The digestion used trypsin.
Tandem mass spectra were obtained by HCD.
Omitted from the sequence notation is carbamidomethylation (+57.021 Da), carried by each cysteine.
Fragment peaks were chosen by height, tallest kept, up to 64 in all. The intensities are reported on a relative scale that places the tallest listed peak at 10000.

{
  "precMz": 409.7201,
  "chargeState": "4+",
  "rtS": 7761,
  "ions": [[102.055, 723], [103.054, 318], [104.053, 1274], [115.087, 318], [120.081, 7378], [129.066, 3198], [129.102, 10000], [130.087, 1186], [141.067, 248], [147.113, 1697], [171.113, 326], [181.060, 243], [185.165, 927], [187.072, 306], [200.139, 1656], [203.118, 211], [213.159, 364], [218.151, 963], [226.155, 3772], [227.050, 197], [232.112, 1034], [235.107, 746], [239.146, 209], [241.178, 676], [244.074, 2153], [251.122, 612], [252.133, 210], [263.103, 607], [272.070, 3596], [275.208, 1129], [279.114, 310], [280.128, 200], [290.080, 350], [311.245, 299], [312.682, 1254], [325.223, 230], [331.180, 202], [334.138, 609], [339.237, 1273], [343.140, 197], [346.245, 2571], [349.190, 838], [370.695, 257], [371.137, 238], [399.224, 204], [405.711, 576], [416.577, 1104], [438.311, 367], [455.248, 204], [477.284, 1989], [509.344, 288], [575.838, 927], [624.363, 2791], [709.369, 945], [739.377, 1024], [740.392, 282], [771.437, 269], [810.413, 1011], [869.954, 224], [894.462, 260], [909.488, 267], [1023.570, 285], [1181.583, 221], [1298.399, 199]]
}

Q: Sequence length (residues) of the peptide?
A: It contains 14 residues.

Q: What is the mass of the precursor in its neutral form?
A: It comes to 1634.851 Da, via (m/z − 1.00728) × 4.

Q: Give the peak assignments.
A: y(1) = 147.113, y(2) = 275.208, y(3) = 346.245, y(4) = 477.284, y(4)++ = 239.146, y(5) = 624.363, y(5)++ = 312.682, y(6) = 739.377, y(7) = 810.413, y(7)++ = 405.711, y(8) = 909.488, y(8)++ = 455.248, y(10)++ = 575.838, y(11)+++ = 416.577, b(2) = 290.080, y(1)-H2O = 129.102, y(1)-NH3 = 130.087, b(2)-H2O = 272.070, b(3)-H2O = 371.137, b(6)-H2O = 709.369, a(1) = 102.055, internal-VA = 171.113, internal-LV-CO = 185.165, internal-AD = 187.072, internal-AK = 200.139, internal-LV = 213.159, internal-PK = 226.155, internal-DF-CO = 235.107, internal-FM-CO = 251.122, internal-DF = 263.103, internal-FM = 279.114, internal-VPK = 325.223, internal-MAK = 331.180, internal-ADF = 334.138, internal-PKL = 339.237, internal-LVAD = 399.224, internal-PKLVA = 509.344, imm(M) = 104.053, imm(F) = 120.081

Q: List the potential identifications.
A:
1) ECVPKLVADFMAKK - 99%

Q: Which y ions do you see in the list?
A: y1, y2, y3, y4, y5, y6, y7, y8, y10 and y11.

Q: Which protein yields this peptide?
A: Alcohol dehydrogenase 1A (ADH1A, P07327), residues 327 to 340.

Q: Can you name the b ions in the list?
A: b2.